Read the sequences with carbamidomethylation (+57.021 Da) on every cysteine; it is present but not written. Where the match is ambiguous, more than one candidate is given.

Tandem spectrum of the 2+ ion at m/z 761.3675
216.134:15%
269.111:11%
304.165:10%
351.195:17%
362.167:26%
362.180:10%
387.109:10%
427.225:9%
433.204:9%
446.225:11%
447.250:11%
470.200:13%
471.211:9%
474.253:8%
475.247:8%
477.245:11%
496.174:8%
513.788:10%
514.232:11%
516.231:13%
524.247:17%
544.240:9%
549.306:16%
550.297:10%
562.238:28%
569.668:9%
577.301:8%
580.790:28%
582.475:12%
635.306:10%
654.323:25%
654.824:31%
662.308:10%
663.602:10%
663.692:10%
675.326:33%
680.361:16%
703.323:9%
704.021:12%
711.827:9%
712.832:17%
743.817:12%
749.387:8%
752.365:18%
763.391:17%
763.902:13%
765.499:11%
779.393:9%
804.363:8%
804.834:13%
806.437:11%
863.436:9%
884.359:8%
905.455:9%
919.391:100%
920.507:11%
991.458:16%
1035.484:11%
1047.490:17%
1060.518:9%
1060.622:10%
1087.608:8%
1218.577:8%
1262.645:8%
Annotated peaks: 304.165 y2+ +ER; 433.204 y3+ +E; 562.238 y4+ +E; 675.326 y5+ +I; 804.363 y6+ +E; 919.391 y7+ +D; 1047.490 y8+ +K; 524.247 y8++; 580.790 y9++ +L; 654.323 y10++ +F; 711.827 y11++ +D; 362.167 b3+ +VDF; 475.247 b4+ +L; 1218.577 b10+; 544.240 y4-H2O+; 703.323 y11-NH3++; 752.365 p-H2O++; 654.824 y10++ 13C
Peptide: VDFLKDEIEEER
Confidence: 99%
PTMs: none
Monoisotopic mass: 1520.7359 Da
Precursor mass error: -10.1 ppm
Bonds covered: 10 of 11
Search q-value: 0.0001
Specificity: one end was not made by the enzyme
Order not shown by the fragments: E11-R12

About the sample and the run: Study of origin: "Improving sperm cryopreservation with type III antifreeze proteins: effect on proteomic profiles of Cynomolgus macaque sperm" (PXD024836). Sample details: organism: Macaca fascicularis; material: sperm. The peptides come from proteins digested with trypsin. For these measurements the instrument was timsTOF Pro.